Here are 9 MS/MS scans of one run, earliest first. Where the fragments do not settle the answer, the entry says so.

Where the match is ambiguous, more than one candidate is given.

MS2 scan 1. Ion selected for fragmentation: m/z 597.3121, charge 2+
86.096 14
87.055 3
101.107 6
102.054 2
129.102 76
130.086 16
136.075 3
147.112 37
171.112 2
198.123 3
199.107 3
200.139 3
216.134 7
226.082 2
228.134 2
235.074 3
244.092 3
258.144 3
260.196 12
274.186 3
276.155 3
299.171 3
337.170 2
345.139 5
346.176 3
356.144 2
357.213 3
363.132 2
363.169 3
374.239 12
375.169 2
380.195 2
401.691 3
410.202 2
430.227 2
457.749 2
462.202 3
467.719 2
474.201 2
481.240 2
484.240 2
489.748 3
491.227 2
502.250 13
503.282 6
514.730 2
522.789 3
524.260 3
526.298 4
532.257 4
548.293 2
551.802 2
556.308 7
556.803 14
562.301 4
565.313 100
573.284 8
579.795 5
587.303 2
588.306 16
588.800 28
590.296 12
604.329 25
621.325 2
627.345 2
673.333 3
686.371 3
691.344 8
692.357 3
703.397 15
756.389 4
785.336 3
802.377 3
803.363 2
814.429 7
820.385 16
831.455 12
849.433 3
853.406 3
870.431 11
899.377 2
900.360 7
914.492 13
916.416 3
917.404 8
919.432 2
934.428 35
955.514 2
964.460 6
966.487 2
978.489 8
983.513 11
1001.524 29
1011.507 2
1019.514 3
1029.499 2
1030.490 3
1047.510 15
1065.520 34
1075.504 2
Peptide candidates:
1. KSM[Oxidation]QVTENIK (prob. 99%)
Precursor mass error: -2.1 ppm
Share of listed intensity explained: 85%
Species: Prevotella intermedia
Assignments: 86.096 -> L/I immonium; 87.055 -> N immonium; 101.107 -> a1; 102.054 -> E immonium; 129.102 -> y1-H2O; 130.086 -> y1-NH3; 147.112 -> y1; 198.123 -> b2-H2O; 199.107 -> b2-NH3; 200.139 -> int QV-CO; 216.134 -> b2; 226.082 -> int EN-H2O; 228.134 -> int QV; 235.074 -> int SM[Oxidation]; 244.092 -> int EN; 260.196 -> y2; 299.171 -> b3-CH4SO; 337.170 -> b6-H2O 2+; 345.139 -> int TEN; 346.176 -> b6 2+; 357.213 -> y3-NH3; 363.132 -> int SM[Oxidation]Q; 363.169 -> b3; 374.239 -> y3; 375.169 -> int M[Oxidation]QV; 401.691 -> b7-H2O 2+; 457.749 -> y8-CH4SO 2+; 462.202 -> int SM[Oxidation]QV; 467.719 -> b8 2+; 474.201 -> b4-NH3; 481.240 -> y8-NH3 2+; 489.748 -> y8 2+; 491.227 -> b4; 503.282 -> y4; 524.260 -> b9 2+; 526.298 -> b5-CH4SO; 562.301 -> a5; 565.313 -> p-CH4SO 2+; 587.303 -> y5-NH3; 588.306 -> p-H2O 2+; 588.800 -> p-NH3 2+; 590.296 -> b5; 604.329 -> y5; 627.345 -> b6-CH4SO; 673.333 -> b6-H2O; 686.371 -> y6-NH3; 691.344 -> b6; 703.397 -> y6; 756.389 -> b7-CH4SO; 802.377 -> b7-H2O; 803.363 -> b7-NH3; 814.429 -> y7-NH3; 820.385 -> b7; 831.455 -> y7; 870.431 -> b8-CH4SO; 914.492 -> y8-CH4SO; 916.416 -> b8-H2O; 917.404 -> b8-NH3; 934.428 -> b8; 978.489 -> y8; 983.513 -> b9-CH4SO; 1001.524 -> y9-CH4SO; 1019.514 -> a9; 1029.499 -> b9-H2O; 1030.490 -> b9-NH3; 1047.510 -> b9; 1065.520 -> y9
Likely also present: KTDYIAPEEK [z=2] - 276.155 -> y2; 502.250 -> y4; 573.284 -> y5; 621.325 -> b5; 692.357 -> b6; 849.433 -> y7; 964.460 -> y8

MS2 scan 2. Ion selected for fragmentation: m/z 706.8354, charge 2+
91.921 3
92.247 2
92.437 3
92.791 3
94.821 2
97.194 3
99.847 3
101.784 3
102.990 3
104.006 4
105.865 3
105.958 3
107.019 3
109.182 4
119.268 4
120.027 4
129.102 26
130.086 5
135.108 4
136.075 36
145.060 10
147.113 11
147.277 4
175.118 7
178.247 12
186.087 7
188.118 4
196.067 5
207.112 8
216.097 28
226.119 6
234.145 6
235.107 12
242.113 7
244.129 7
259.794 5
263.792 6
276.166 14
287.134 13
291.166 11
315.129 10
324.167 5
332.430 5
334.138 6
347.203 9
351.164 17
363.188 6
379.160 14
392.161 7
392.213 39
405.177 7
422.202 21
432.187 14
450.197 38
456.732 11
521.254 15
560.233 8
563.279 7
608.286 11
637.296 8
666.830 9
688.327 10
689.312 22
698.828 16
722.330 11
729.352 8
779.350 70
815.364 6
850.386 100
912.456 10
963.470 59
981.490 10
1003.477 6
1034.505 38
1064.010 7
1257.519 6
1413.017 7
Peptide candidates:
1. SGAYAIAGNSGTSEK (prob. 99%)
Precursor mass error: -1.2 ppm
Share of listed intensity explained: 58%
Species: Prevotella intermedia
Assignments: 129.102 -> y1-H2O; 130.086 -> y1-NH3; 136.075 -> Y immonium; 145.060 -> b2; 147.113 -> y1; 207.112 -> int AY-CO; 216.097 -> b3; 235.107 -> int AY; 351.164 -> a4; 363.188 -> y3; 379.160 -> b4; 422.202 -> a5; 432.187 -> b5-H2O; 450.197 -> b5; 521.254 -> y5; 563.279 -> b6; 608.286 -> y6; 722.330 -> y7; 779.350 -> y8; 850.386 -> y9; 963.470 -> y10; 1034.505 -> y11

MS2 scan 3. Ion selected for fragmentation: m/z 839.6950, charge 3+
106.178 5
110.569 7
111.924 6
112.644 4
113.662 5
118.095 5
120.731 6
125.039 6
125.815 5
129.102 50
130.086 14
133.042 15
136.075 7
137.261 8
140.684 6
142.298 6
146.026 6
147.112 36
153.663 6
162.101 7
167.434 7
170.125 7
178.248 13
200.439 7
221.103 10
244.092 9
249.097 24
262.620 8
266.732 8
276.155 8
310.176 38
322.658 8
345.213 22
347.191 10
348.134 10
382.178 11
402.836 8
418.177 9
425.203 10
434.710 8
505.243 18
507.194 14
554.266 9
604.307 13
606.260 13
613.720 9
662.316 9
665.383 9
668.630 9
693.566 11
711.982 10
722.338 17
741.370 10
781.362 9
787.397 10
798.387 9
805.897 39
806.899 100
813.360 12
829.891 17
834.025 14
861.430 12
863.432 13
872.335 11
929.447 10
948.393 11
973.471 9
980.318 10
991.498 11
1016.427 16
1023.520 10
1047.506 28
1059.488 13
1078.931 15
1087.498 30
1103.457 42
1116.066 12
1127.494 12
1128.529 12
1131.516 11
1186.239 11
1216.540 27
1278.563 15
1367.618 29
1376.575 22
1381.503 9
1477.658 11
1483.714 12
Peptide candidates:
1. QHSGNVSAC[Carbamidomethyl]SLC[Carbamidomethyl]LSC[Carbamidomethyl]DHVC[Carbamidomethyl]PTK (prob. 90%)
Precursor mass error: -1.3 ppm
Share of listed intensity explained: 31%
Assignments: 129.102 -> y1-H2O; 130.086 -> y1-NH3; 133.042 -> C(cam) immonium; 147.112 -> y1; 249.097 -> b2-NH3; 345.213 -> y3; 382.178 -> b8-H2O 2+; 418.177 -> int VSAC[Carbamidomethyl]; 505.243 -> y4; 507.194 -> b5-NH3; 604.307 -> y5; 606.260 -> b6-NH3; 741.370 -> y6; 781.362 -> b8; 834.025 -> p-NH3 3+; 1016.427 -> y8; 1103.457 -> y9; 1216.540 -> y10; 1376.575 -> y11

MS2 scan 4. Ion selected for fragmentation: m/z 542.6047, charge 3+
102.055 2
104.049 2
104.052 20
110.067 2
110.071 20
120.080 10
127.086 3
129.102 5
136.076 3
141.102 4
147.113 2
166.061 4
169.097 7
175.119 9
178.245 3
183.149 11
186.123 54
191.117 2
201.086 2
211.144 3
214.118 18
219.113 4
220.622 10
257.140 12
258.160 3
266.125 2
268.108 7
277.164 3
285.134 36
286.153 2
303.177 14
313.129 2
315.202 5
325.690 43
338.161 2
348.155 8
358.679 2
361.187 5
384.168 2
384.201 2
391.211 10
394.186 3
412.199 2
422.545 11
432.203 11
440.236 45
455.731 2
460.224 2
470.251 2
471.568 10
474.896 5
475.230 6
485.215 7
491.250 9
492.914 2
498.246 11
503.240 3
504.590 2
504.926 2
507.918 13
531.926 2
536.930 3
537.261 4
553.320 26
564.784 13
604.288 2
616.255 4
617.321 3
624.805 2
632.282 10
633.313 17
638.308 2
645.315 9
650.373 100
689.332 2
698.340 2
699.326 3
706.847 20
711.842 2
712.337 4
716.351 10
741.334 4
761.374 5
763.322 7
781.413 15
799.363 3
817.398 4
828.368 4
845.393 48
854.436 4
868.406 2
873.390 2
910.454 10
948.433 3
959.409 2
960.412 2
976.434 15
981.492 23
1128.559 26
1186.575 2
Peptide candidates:
1. NVFHFAEMPLHQR (prob. 99%)
Precursor mass error: -0.6 ppm
Share of listed intensity explained: 85%
Assignments: 102.055 -> E immonium; 104.052 -> M immonium; 110.071 -> H immonium; 120.080 -> F immonium; 175.119 -> y1; 183.149 -> int PL-CO; 186.123 -> a2; 191.117 -> int FA-CO; 201.086 -> int AE; 211.144 -> int PL; 214.118 -> b2; 219.113 -> int FA; 220.622 -> y3 2+; 257.140 -> int FH-CO; 266.125 -> int HQ; 277.164 -> y4 2+; 285.134 -> int FH; 286.153 -> y2-NH3; 303.177 -> y2; 325.690 -> y5 2+; 348.155 -> int FAE; 358.679 -> b6 2+; 361.187 -> b3; 384.201 -> int VFH; 391.211 -> y6 2+; 422.545 -> y10 3+; 432.203 -> int FHF; 440.236 -> y3; 455.731 -> y7 2+; 470.251 -> a4; 471.568 -> y11 3+; 485.215 -> int HFAE; 491.250 -> y8 2+; 498.246 -> b4; 503.240 -> int FHFA; 504.590 -> y12 3+; 504.926 -> y12 3+ isotope; 536.930 -> p-NH3 3+; 537.261 -> p-NH3 3+ isotope; 553.320 -> y4; 564.784 -> y9 2+; 617.321 -> a5; 624.805 -> y10-NH3 2+; 633.313 -> y10 2+; 645.315 -> b5; 650.373 -> y5; 698.340 -> b6-H2O; 699.326 -> b6-NH3; 706.847 -> y11 2+; 716.351 -> b6; 781.413 -> y6; 817.398 -> a7; 828.368 -> b7-NH3; 845.393 -> b7; 910.454 -> y7; 948.433 -> a8; 959.409 -> b8-NH3; 960.412 -> b8-NH3 isotope; 976.434 -> b8; 981.492 -> y8; 1128.559 -> y9; 1186.575 -> b10

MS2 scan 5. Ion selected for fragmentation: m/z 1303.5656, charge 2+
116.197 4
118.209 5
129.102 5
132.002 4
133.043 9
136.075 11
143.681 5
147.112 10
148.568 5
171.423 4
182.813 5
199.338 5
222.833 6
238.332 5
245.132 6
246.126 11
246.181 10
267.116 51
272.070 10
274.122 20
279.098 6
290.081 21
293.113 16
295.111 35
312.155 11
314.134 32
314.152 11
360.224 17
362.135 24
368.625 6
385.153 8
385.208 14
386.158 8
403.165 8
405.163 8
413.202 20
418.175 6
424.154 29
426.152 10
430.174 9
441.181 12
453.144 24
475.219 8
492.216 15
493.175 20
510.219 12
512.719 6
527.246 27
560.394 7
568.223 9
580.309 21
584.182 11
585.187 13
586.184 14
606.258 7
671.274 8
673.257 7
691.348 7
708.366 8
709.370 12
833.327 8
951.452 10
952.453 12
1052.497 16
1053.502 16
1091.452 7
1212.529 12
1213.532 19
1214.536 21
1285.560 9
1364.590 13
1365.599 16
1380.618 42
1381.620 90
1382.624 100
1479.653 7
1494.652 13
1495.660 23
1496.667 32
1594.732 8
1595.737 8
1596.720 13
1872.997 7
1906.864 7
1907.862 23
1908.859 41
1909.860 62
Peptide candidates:
1. MYEC[Carbamidomethyl]LPTDVNPTC[Carbamidomethyl]TNEQGYSVK (prob. 90%)
Precursor mass error: +1.2 ppm
Share of listed intensity explained: 20%
Assignments: 129.102 -> y1-H2O; 133.043 -> C(cam) immonium; 136.075 -> Y immonium; 147.112 -> y1; 246.181 -> y2; 267.116 -> a2; 295.111 -> b2; 424.154 -> b3; 584.182 -> b4; 1091.452 -> b9-H2O; 1365.599 -> y12-H2O; 1479.653 -> y13-H2O; 1596.720 -> y14; 1909.860 -> y17

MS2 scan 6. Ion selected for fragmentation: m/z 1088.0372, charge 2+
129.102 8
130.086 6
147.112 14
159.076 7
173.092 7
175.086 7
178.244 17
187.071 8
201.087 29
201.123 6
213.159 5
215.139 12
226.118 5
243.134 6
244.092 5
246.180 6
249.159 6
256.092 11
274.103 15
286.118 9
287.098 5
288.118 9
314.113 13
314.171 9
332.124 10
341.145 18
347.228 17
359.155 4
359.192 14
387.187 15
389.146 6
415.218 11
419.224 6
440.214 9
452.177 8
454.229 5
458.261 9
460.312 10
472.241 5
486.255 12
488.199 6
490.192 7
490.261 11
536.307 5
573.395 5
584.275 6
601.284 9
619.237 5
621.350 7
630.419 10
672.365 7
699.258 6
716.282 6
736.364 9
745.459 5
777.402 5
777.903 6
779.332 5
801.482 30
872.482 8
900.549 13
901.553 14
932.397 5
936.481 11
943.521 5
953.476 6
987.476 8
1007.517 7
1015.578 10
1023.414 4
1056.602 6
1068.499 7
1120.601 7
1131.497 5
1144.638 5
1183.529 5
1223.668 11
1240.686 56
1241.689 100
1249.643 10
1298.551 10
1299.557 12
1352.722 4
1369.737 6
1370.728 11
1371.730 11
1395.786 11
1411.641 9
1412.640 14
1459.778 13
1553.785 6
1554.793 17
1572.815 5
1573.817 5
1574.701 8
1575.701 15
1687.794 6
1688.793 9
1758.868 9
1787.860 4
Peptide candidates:
1. VSDQDGNPIELASIM[Oxidation]VASQGK (prob. 90%)
Precursor mass error: +3.4 ppm
Share of listed intensity explained: 15%
Assignments: 129.102 -> y1-H2O; 130.086 -> y1-NH3; 147.112 -> y1; 419.224 -> y4; 490.261 -> y5; 672.365 -> y7-CH4SO; 699.258 -> b7-NH3; 716.282 -> b7; 736.364 -> y7; 872.482 -> y9-CH4SO; 936.481 -> y9; 943.521 -> y10-CH4SO; 1007.517 -> y10; 1056.602 -> y11-CH4SO; 1120.601 -> y11; 1249.643 -> y12; 1395.786 -> y14-CH4SO; 1459.778 -> y14; 1573.817 -> y15
Likely also present: GTDIVLYIDDDC[Carbamidomethyl]KEFLEK [z=2] - 159.076 -> b2; 274.103 -> b3; 387.187 -> b4; 486.255 -> b5; 536.307 -> y4; 953.476 -> y7; 1068.499 -> y8; 1183.529 -> y9; 1298.551 -> y10; 1411.641 -> y11; 1574.701 -> y12; 1687.794 -> y13

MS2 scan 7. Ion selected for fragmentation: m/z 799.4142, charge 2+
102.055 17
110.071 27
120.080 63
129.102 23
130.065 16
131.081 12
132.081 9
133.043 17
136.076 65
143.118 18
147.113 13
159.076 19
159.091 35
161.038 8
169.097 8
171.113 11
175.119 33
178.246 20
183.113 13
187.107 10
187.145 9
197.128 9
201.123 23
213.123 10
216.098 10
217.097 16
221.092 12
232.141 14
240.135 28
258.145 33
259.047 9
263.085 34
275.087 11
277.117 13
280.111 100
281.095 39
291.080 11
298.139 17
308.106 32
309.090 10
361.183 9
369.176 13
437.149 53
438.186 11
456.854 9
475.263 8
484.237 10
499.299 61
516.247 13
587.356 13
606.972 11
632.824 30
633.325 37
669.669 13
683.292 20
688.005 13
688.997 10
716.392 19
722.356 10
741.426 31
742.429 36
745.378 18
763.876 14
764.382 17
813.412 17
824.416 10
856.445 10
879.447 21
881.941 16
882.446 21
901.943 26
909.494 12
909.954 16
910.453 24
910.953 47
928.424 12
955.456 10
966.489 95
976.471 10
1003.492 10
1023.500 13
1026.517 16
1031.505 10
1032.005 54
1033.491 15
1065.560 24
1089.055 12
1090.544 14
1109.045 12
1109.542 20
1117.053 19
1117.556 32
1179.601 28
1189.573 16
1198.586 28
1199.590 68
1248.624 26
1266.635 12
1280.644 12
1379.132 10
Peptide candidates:
1. LGFTNVSYELIEGR (prob. 99%)
Precursor mass error: -0.6 ppm
Share of listed intensity explained: 22%
Assignments: 102.055 -> E immonium; 120.080 -> F immonium; 136.076 -> Y immonium; 143.118 -> a2; 171.113 -> b2; 175.119 -> y1; 232.141 -> y2; 361.183 -> y3; 516.247 -> b5-NH3; 587.356 -> y5; 716.392 -> y6; 879.447 -> y7; 882.446 -> b8; 966.489 -> y8; 1065.560 -> y9; 1179.601 -> y10; 1280.644 -> y11

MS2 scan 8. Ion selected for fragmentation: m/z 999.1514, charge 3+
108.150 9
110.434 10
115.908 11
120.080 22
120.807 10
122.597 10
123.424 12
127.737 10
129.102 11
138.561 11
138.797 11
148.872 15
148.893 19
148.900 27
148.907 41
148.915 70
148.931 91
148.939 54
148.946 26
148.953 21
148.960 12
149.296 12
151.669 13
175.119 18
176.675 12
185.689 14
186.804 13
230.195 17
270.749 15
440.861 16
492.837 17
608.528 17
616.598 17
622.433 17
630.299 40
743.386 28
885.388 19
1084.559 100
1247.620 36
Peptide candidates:
1. VVSNFFAPEDKWDNVYPMIIPGWDR (prob. 60%)
2. something else (prob. 40%)
Assignments: 120.080 -> F immonium; 175.119 -> y1; 630.299 -> y5; 743.386 -> y6; 1084.559 -> y9; 1247.620 -> y10

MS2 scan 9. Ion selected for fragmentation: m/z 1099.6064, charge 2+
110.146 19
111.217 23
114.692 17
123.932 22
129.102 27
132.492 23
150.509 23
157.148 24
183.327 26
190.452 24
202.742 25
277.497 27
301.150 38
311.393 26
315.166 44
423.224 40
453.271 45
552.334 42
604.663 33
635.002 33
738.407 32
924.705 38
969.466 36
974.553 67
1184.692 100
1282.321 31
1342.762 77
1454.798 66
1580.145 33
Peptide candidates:
1. GATALSNIQGTPLPIELVFEK (prob. 90%)
Precursor mass error: -0.5 ppm
Share of listed intensity explained: 41%
Assignments: 129.102 -> y1-H2O; 301.150 -> b4; 315.166 -> int LSN; 423.224 -> y3; 453.271 -> int LPIE; 974.553 -> y8; 1184.692 -> y10; 1342.762 -> y12

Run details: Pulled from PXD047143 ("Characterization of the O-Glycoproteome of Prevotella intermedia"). The sample was taken from Prevotella intermedia ATCC 25611 = DSM 20706. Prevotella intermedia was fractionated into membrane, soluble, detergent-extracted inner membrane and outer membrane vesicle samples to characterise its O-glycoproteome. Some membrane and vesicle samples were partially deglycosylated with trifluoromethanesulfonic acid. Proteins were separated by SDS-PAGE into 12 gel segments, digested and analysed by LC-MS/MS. Conditions of this sample: strain: ATCC 25611. Proteins were cut into peptides with trypsin. Spectrometer: Orbitrap Fusion Lumos.